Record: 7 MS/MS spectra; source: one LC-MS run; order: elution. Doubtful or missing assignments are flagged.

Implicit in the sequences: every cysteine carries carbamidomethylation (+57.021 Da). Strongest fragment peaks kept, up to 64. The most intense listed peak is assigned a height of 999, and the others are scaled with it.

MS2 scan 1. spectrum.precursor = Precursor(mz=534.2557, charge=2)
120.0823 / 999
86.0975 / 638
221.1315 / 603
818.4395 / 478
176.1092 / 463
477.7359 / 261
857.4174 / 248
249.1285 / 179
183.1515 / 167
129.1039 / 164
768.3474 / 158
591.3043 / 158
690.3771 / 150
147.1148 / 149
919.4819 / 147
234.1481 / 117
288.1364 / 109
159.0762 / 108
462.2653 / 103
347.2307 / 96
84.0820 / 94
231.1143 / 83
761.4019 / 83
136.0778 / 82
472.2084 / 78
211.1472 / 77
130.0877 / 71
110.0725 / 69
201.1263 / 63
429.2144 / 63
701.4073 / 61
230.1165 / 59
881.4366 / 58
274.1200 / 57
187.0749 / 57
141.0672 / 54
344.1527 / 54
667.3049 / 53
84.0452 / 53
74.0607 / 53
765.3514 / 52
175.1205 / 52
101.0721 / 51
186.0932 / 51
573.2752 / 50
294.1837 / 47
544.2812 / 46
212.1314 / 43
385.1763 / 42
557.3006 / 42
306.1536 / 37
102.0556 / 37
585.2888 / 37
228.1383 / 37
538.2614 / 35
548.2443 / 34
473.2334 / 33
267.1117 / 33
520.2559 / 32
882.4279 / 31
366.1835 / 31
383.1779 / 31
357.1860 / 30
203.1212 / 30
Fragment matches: y1 = 147.1148; y2 = 294.1837; y4 = 538.2614; y5 = 667.3049; y6 = 768.3474; y7 = 881.4366; b2 = 187.0749; y1-H2O = 129.1039; y1-NH3 = 130.0877; y4-H2O = 520.2559; a2 = 159.0762; imm T = 74.0607; imm E-H2O = 84.0452; imm K-NH3 = 84.0820; imm L/I = 86.0975; imm E = 102.0556; imm F = 120.0823
Rank 1: ADITEDEFK
Confidence in the match: 90%

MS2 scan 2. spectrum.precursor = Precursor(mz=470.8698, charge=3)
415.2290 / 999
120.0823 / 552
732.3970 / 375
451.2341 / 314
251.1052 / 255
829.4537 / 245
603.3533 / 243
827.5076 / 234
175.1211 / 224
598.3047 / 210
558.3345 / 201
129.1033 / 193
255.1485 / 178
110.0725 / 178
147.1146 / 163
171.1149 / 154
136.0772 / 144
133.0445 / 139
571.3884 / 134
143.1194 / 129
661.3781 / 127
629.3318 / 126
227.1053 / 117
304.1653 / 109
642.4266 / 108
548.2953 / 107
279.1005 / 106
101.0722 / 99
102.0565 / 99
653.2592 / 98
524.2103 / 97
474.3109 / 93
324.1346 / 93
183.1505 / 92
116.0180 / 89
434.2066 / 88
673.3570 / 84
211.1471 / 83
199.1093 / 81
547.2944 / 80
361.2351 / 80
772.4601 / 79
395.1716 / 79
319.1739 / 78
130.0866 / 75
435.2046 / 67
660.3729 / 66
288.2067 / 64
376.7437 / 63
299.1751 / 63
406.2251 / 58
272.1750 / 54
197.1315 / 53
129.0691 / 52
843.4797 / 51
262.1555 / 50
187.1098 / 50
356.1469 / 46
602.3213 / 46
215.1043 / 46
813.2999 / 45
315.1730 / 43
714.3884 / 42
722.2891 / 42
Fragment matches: y1 = 175.1211; y2 = 304.1653; y3 = 451.2341; y4 = 598.3047; b3 = 324.1346; b4 = 395.1716; b5 = 524.2103; b6 = 653.2592; b7 = 813.2999; y3-NH3 = 434.2066; imm E = 102.0565; imm H = 110.0725; imm F = 120.0823; imm C(cam) = 133.0445
Rank 1: DAHAEECFFER
Confidence in the match: 99%

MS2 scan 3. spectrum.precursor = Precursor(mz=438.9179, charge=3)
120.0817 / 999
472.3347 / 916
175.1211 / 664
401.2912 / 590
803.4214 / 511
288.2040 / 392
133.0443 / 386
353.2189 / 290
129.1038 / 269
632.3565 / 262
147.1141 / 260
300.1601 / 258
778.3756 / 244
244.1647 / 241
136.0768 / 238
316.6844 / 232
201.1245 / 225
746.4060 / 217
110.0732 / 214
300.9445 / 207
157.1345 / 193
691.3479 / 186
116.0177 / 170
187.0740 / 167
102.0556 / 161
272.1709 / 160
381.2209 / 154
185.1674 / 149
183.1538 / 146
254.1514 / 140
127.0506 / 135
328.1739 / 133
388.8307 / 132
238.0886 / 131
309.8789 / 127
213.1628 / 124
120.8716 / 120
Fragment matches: y1 = 175.1211; y2 = 288.2040; y3 = 401.2912; y4 = 472.3347; y5 = 632.3565; y5++ = 316.6844; y7 = 746.4060; y8 = 803.4214; b2 = 187.0740; b3 = 300.1601; b4-H2O = 381.2209; a1 = 102.0556; imm C(cam) = 133.0443
Rank 1: EGIVLGGGCALLR
Confidence in the match: 99%

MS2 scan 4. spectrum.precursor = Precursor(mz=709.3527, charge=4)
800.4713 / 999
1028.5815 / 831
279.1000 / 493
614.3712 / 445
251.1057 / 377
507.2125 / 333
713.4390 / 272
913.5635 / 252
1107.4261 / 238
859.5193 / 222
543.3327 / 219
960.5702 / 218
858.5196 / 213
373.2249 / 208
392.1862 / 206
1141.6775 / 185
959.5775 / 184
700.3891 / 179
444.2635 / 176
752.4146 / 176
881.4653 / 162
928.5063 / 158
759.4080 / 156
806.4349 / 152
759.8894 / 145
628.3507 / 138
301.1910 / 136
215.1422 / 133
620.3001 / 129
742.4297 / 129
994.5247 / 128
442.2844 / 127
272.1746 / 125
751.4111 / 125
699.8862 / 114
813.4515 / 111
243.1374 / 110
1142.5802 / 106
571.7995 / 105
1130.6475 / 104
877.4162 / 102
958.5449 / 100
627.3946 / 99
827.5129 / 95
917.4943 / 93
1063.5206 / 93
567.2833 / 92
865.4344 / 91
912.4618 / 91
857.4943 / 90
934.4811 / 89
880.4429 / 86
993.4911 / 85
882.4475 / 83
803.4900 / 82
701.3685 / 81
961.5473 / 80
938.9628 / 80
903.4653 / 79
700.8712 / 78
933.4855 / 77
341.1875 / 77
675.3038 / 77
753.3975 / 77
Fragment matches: y4 = 442.2844; y6 = 627.3946; y7 = 742.4297; y8 = 813.4515; y9 = 928.5063; y11 = 1142.5802; y11++ = 571.7995; y12++ = 628.3507; y14++ = 759.4080; b13 = 1107.4261; y13-H2O++ = 700.8712; y13-NH3++ = 701.3685
Rank 1: GSGDPSSSSSSGNPLVYLDVDAN[Deamidated]GKPLGR
Confidence in the match: 90%

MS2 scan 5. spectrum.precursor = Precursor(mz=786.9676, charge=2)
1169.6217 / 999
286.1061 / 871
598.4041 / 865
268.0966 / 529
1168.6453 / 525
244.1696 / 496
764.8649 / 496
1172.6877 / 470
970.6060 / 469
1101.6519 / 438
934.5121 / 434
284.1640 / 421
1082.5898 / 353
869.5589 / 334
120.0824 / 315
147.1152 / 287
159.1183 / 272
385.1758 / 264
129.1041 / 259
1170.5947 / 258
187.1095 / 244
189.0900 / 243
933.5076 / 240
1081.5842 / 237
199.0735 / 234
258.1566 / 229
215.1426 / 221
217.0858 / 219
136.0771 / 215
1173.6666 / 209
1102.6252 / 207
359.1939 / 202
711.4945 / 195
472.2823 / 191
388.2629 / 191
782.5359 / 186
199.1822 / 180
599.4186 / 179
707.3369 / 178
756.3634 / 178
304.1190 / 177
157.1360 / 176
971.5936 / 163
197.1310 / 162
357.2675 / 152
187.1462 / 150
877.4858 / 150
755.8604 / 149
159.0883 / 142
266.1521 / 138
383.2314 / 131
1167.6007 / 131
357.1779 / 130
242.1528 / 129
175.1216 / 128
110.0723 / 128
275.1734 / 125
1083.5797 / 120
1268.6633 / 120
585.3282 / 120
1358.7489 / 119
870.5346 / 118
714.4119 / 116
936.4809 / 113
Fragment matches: y1 = 147.1152; y2 = 275.1734; y3 = 388.2629; y5 = 598.4041; y6 = 711.4945; y7 = 782.5359; y8 = 869.5589; y9 = 970.6060; y10 = 1101.6519; y11 = 1172.6877; b2 = 215.1426; b5 = 472.2823; y1-H2O = 129.1041; b2-H2O = 197.1310; b3-H2O = 284.1640; b4-H2O = 383.2314; a2 = 187.1462
Rank 1: ITSVAMTSALPIIQK
Confidence in the match: 99%

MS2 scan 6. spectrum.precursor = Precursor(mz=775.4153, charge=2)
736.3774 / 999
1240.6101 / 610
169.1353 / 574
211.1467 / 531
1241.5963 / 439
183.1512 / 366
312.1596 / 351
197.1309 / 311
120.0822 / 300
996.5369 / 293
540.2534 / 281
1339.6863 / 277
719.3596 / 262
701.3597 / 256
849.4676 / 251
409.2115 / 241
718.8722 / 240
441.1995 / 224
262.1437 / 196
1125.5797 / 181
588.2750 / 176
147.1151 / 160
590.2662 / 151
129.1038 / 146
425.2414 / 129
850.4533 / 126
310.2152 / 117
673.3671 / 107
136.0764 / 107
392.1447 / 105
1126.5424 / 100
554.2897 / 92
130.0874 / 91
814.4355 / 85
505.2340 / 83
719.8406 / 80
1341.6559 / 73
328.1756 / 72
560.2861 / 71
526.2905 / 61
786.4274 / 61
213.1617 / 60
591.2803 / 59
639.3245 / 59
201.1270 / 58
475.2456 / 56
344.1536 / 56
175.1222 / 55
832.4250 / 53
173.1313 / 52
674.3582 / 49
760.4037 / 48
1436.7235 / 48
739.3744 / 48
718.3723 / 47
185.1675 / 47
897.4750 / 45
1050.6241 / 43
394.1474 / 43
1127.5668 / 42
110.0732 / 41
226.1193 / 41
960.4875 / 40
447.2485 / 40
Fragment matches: y1 = 147.1151; y2 = 262.1437; y3 = 409.2115; y4 = 540.2534; y5 = 639.3245; y6 = 736.3774; y7 = 849.4676; y8 = 996.5369; y9 = 1125.5797; y10 = 1240.6101; y11 = 1339.6863; y12 = 1436.7235; y12++ = 718.8722; b2 = 211.1467; b3 = 310.2152; b4 = 425.2414; b5 = 554.2897; b6 = 701.3597; b7 = 814.4355; y1-H2O = 129.1038; y1-NH3 = 130.0874; y6-H2O = 718.3723; y6-NH3 = 719.3596; y7-NH3 = 832.4250; a2 = 183.1512; a5 = 526.2905; a6 = 673.3671; int. PV-CO = 169.1353; int. PV = 197.1309; int. PVD = 312.1596; int. PVM = 328.1756; int. MFD = 394.1474; int. PVMF = 475.2456; int. DEFL = 505.2340; int. PVDEF = 588.2750; imm F = 120.0822
Rank 1: LPVDEFLPVMFDK
Confidence in the match: 99%

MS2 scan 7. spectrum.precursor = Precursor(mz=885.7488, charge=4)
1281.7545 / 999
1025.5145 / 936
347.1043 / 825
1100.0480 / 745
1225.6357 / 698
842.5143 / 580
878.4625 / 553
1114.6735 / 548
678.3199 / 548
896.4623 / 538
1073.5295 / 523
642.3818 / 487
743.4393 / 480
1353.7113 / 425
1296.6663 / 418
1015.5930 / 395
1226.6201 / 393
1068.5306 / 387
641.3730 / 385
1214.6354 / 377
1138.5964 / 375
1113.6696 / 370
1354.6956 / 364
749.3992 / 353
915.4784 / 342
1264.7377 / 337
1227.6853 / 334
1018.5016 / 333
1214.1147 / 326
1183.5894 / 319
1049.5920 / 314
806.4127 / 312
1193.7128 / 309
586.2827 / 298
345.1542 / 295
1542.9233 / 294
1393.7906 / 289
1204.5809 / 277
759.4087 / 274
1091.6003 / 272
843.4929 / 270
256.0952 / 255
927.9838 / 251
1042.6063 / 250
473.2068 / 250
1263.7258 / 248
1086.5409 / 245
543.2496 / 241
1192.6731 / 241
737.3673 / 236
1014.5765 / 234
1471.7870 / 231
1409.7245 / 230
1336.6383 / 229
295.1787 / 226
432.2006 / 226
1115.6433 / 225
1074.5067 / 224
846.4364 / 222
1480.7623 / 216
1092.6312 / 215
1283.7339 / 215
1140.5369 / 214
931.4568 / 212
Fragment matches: y6 = 642.3818; y7 = 743.4393; y8 = 842.5143; y10 = 1042.6063; y11 = 1113.6696; y13 = 1281.7545; y13++ = 641.3730; b15++ = 759.4087; b19++ = 915.4784; b26++ = 1214.1147; y13-H2O = 1263.7258; y13-NH3 = 1264.7377; b18-NH3++ = 878.4625
Rank 1: LLLADEN[Deamidated]GHVGGLNLLAAGAMAGVPAASLVTPADVIK
Confidence in the match: 40%
Close rivals: LLLADENGHVGGLN[Deamidated]LLAAGAMAGVPAASLVTPADVIK, 5%; anything else, 55%

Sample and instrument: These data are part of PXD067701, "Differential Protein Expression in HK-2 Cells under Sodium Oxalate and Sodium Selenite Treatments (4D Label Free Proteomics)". The sample is from Homo sapiens. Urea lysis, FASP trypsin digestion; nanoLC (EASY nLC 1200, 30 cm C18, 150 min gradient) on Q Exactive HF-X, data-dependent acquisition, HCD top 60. Conditions of this sample: strain: HK-2; material: cells; treatment: sodium oxalate. Proteolytic enzyme: trypsin. Method used for fragmentation: HCD.